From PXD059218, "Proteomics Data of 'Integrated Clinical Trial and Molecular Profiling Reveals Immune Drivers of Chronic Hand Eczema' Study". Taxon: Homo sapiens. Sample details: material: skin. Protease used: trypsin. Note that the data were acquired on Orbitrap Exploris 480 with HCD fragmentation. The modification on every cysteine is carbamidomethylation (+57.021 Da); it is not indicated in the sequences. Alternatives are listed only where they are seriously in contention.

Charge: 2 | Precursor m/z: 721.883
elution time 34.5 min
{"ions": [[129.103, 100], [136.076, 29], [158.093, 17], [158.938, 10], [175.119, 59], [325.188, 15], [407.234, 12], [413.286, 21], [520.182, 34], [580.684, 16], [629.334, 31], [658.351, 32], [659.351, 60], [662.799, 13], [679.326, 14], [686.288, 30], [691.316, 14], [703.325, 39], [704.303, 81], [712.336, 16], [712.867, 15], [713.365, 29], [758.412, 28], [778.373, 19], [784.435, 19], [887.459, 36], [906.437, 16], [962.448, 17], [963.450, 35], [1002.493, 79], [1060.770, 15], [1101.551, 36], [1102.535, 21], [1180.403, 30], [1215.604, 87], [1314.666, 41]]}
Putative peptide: KVNVDEVGGEALGR [high, 99%]
Formula: C60H103N19O22; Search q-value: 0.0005; Source protein: Hemoglobin subunit beta (HBB, P68871); Order taken from the database: G8-G13
Peak labels: y1 +R (175.119); y7 (659.351); y8 +V (758.412); y9 +E (887.459); y10 +D (1002.493); y11 +V (1101.551); y12 +N (1215.604); y13 +V (1314.666); b7 (784.435); y1-NH3 (158.093); b3-NH3 (325.188); prec-H2O 2+ (712.867); prec-NH3 2+ (713.365)